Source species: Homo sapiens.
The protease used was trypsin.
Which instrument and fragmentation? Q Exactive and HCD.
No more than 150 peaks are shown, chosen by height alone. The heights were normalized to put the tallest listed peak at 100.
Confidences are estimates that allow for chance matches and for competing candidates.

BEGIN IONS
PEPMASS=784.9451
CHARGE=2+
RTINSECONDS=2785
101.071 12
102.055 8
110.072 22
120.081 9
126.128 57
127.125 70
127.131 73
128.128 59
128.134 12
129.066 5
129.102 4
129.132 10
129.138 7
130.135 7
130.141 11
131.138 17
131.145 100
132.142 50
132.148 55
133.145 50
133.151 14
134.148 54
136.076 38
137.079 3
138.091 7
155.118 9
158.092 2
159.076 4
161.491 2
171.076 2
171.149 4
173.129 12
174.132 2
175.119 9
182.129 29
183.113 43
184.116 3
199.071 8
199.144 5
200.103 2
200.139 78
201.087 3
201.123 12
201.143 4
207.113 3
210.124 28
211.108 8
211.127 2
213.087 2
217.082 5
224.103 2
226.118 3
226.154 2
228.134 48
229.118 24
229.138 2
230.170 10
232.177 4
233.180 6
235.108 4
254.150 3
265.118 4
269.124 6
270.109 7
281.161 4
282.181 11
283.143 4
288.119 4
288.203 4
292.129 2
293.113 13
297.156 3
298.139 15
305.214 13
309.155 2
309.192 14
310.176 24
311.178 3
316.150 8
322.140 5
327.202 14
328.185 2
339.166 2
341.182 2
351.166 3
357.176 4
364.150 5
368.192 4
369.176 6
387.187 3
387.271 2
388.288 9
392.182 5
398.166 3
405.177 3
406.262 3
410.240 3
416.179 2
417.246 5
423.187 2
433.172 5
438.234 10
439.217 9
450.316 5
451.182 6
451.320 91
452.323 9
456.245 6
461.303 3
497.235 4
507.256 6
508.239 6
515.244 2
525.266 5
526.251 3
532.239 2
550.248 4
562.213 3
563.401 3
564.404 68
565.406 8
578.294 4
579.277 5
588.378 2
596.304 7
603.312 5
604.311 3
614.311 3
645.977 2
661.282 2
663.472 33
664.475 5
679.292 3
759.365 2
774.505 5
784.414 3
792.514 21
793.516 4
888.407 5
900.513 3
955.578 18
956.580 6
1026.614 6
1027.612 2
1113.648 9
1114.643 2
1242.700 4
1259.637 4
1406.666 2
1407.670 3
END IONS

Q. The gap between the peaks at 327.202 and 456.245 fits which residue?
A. gap=129.043; residue=glutamate (E); residue mass=129.043

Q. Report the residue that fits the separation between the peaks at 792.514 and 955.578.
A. The match is tyrosine (Y): gap 163.064, residue mass 163.063.

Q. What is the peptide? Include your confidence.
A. QVVESAYEVIK(+304.21), 99%

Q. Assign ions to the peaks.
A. 101.071 [a(1)]; 102.055 [imm. E]; 126.128 [reporter]; 127.125 [reporter]; 127.131 [reporter]; 128.128 [reporter]; 128.134 [reporter]; 129.132 [reporter]; 129.138 [reporter]; 130.135 [reporter]; 130.141 [reporter]; 131.138 [reporter]; 131.145 [reporter]; 132.142 [reporter]; 132.148 [reporter]; 133.145 [reporter]; 133.151 [reporter]; 134.148 [reporter]; 136.076 [imm. Y]; 137.079 [imm. Y+i]; 159.076 [SA internal]; 171.149 [VV-28 internal]; 199.071 [ES-18 internal]; 199.144 [VV internal]; 200.139 [a(2)]; 201.123 [VE-28 internal]; 201.143 [a(2)+i]; 207.113 [AY-28 internal]; 210.124 [b(2)-18]; 211.108 [b(2)-17]; 211.127 [b(2)-18+i]; 217.082 [ES internal]; 228.134 [b(2)]; 229.118 [VE internal]; 229.138 [b(2)+i]; 235.108 [AY internal]; 265.118 [YE-28 internal]; 270.109 [ESA-18 internal]; 288.119 [ESA internal]; 293.113 [YE internal]; 298.139 [VES-18 internal]; 305.214 [tag ion]; 309.192 [b(3)-18]; 310.176 [b(3)-17]; 311.178 [b(3)-17+i]; 316.150 [VES internal]; 322.140 [SAY internal]; 327.202 [b(3)]; 328.185 [VVE internal]; 364.150 [AYE internal]; 387.187 [VESA internal]; 392.182 [YEV internal]; 438.234 [b(4)-18]; 439.217 [b(4)-17]; 451.182 [ESAY internal]; 451.320 [y(1)]; 452.323 [y(1)+i]; 456.245 [b(4)]; 525.266 [b(5)-18]; 526.251 [b(5)-17]; 564.404 [y(2)]; 565.406 [y(2)+i]; 596.304 [b(6)-18]; 614.311 [b(6)]; 663.472 [y(3)]; 664.475 [y(3)+i]; 759.365 [b(7)-18]; 774.505 [y(4)-18]; 792.514 [y(4)]; 793.516 [y(4)+i]; 888.407 [b(8)-18]; 955.578 [y(5)]; 956.580 [y(5)+i]; 1026.614 [y(6)]; 1027.612 [y(6)+i]; 1113.648 [y(7)]; 1114.643 [y(7)+i]; 1242.700 [y(8)]

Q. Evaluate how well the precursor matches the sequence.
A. Calc. m/z 784.9464, error -1.6 ppm.

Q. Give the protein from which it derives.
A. L-lactate dehydrogenase A chain (LDHA, P00338), residues 233 to 243.

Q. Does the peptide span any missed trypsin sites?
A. Missed sites: 0.